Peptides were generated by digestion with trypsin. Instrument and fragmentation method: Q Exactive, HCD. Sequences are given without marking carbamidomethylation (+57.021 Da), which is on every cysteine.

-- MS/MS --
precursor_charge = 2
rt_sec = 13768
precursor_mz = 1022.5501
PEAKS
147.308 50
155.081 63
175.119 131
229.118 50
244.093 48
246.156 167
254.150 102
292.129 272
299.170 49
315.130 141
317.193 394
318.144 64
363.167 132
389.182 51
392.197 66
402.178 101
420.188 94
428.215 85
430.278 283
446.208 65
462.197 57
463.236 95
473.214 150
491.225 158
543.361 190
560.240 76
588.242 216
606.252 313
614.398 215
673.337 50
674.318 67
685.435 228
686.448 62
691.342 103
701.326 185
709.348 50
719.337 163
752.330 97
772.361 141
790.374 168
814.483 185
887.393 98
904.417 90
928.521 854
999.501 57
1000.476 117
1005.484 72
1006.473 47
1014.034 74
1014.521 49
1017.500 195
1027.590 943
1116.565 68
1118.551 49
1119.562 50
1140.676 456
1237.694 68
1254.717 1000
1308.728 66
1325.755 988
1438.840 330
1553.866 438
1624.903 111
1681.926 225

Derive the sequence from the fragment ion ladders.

The precursor m/z of 1022.5501 at charge 2+ translates to a neutral mass of 2043.086 Da.

y ladder, read from the C-terminal end, beginning with water plus a proton (19.018):
y1 175.119: +156.101 = R
y2 246.156: +71.037 = A
y3 317.193: +71.037 = A
y4 430.278: +113.085 = L/I
y5 543.361: +113.083 = L/I
y6 614.398: +71.037 = A
y7 685.435: +71.037 = A
y8 814.483: +129.048 = E
y9 928.521: +114.038 = N
y10 1027.590: +99.069 = V
y11 1140.676: +113.086 = L/I
y12 1254.717: +114.041 = N
y13 1325.755: +71.038 = A
y14 1438.840: +113.085 = L/I
y15 1553.866: +115.026 = D
y16 1624.903: +71.037 = A
y17 1681.926: +57.023 = G
Last y ion to whole peptide (MH+): 362.17 = residues left unassigned

b ladder (N-terminus first), start = proton (1.007):
b ion 292.129: +291.122 = a gap that could be Q + Y
b ion 363.167: +71.038 = A
b ion 420.188: +57.021 = G
b ion 491.225: +71.037 = A
b ion 606.252: +115.027 = D
b ion 719.337: +113.085 = L/I
b ion 790.374: +71.037 = A
b ion 904.417: +114.043 = N
b ion 1017.500: +113.083 = L/I
b ion 1116.565: +99.065 = V

What the steps support is {291.122}AGADLANLVNEAALLAAR; they leave the rest open. L = Leu or Ile.

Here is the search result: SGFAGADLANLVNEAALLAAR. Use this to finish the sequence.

SGF accounts for the 291.122 gap (calc. 291.122).
Total: 2043.075 Da calculated, 2043.086 Da from the precursor.

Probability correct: 99%
Peak labels: {"175.119": "y1", "246.156": "y2", "317.193": "y3", "430.278": "y4", "543.361": "y5", "614.398": "y6", "685.435": "y7", "814.483": "y8", "928.521": "y9", "1027.590": "y10", "1140.676": "y11", "1254.717": "y12", "1325.755": "y13", "1438.840": "y14", "1553.866": "y15", "1624.903": "y16", "1681.926": "y17", "292.129": "b3", "363.167": "b4", "420.188": "b5", "491.225": "b6", "606.252": "b7", "719.337": "b8", "790.374": "b9", "904.417": "b10", "1017.500": "b11", "1116.565": "b12", "1237.694": "y12-NH3", "1308.728": "y13-NH3", "402.178": "b5-H2O", "473.214": "b6-H2O", "588.242": "b7-H2O", "701.326": "b8-H2O", "772.361": "b9-H2O", "887.393": "b10-NH3", "1000.476": "b11-NH3", "691.342": "a8", "1014.034": "prec-NH3 2+", "229.118": "int DL", "244.093": "int NE", "299.170": "int LAN", "315.130": "int NEA"}